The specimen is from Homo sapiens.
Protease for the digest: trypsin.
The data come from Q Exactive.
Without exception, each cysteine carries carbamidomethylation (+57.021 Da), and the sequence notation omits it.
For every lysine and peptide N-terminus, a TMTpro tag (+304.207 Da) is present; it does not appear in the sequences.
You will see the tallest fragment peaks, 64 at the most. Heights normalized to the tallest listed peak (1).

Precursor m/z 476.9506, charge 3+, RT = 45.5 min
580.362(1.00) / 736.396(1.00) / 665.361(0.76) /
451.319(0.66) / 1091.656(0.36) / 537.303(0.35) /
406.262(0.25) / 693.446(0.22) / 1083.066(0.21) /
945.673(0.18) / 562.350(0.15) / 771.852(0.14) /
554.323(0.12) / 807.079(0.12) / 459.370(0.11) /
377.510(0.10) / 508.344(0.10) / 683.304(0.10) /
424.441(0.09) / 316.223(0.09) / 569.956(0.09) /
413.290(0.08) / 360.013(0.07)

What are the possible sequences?
TMQALEK
Reliability: 0.99

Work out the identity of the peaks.
451.319 (y1), 580.362 (y2), 693.446 (y3), 406.262 (b1), 537.303 (b2), 665.361 (b3), 736.396 (b4), 562.350 (y2-H2O)

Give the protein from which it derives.
Glutamine and serine-rich protein 1 (QSER1, Q2KHR3), residues 1565 to 1571; it is shared, with other genes numbering 1.

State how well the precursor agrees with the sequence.
The calculated value is m/z 476.9507, and the resulting error is -0.3 ppm.

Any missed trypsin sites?
Missed cleavages: none.